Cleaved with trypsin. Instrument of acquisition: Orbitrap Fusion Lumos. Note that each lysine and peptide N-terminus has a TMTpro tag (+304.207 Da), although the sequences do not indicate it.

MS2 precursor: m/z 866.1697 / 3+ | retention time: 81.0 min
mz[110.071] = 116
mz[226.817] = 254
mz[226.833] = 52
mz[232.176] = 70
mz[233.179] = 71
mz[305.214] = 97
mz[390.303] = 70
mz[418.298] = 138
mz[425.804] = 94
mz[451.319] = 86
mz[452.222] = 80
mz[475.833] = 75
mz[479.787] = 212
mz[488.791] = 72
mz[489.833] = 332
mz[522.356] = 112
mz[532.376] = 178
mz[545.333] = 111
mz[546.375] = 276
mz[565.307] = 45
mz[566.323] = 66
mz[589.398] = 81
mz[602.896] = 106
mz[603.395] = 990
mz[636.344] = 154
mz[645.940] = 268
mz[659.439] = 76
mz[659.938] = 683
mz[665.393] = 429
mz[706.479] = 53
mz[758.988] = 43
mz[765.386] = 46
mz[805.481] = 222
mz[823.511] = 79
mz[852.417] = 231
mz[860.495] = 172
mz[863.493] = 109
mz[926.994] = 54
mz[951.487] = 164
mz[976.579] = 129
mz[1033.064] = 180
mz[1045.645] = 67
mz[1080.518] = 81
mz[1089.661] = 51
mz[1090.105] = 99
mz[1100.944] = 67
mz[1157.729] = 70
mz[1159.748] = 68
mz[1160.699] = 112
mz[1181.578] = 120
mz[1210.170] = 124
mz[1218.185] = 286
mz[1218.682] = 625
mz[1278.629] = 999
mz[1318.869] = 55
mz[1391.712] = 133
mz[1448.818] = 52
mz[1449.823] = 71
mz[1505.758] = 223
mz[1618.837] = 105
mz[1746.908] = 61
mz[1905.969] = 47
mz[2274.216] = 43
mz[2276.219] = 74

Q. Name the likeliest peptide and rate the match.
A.
1. IKQINLPTEVSEAIYNR: 0.99

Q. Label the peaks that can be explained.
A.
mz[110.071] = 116 ?
mz[226.817] = 254 ?
mz[226.833] = 52 ?
mz[232.176] = 70 ?
mz[233.179] = 71 ?
mz[305.214] = 97 tag ion
mz[390.303] = 70 a1
mz[418.298] = 138 b1
mz[425.804] = 94 b2^2
mz[451.319] = 86 ?
mz[452.222] = 80 y3
mz[475.833] = 75 ?
mz[479.787] = 212 ?
mz[488.791] = 72 ?
mz[489.833] = 332 b3^2
mz[522.356] = 112 ?
mz[532.376] = 178 ?
mz[545.333] = 111 ?
mz[546.375] = 276 b4^2
mz[565.307] = 45 y4
mz[566.323] = 66 ?
mz[589.398] = 81 ?
mz[602.896] = 106 ?
mz[603.395] = 990 b5^2
mz[636.344] = 154 y5
mz[645.940] = 268 ?
mz[659.439] = 76 ?
mz[659.938] = 683 b6^2
mz[665.393] = 429 ?
mz[706.479] = 53 ?
mz[758.988] = 43 b8^2
mz[765.386] = 46 y6
mz[805.481] = 222 ?
mz[823.511] = 79 b9^2
mz[852.417] = 231 y7
mz[860.495] = 172 precursor-NH3^3
mz[863.493] = 109 ?
mz[926.994] = 54 ?
mz[951.487] = 164 y8
mz[976.579] = 129 ?
mz[1033.064] = 180 ?
mz[1045.645] = 67 ?
mz[1080.518] = 81 ?
mz[1089.661] = 51 ?
mz[1090.105] = 99 y16^2
mz[1100.944] = 67 ?
mz[1157.729] = 70 ?
mz[1159.748] = 68 ?
mz[1160.699] = 112 ?
mz[1181.578] = 120 y10
mz[1210.170] = 124 ?
mz[1218.185] = 286 ?
mz[1218.682] = 625 ?
mz[1278.629] = 999 y11
mz[1318.869] = 55 b6
mz[1391.712] = 133 y12
mz[1448.818] = 52 ?
mz[1449.823] = 71 ?
mz[1505.758] = 223 y13
mz[1618.837] = 105 y14
mz[1746.908] = 61 y15
mz[1905.969] = 47 ?
mz[2274.216] = 43 ?
mz[2276.219] = 74 ?
Likely also present: GFGVPTLIAVHPENDPKGEGMAIAK [z=4] - 451.319: y1 | 522.356: y2 | 566.323: b3 | 665.393: b4 | 706.479: y4 | 863.493: b6 | 976.579: b7 | 1089.661: b8 | 1160.699: b9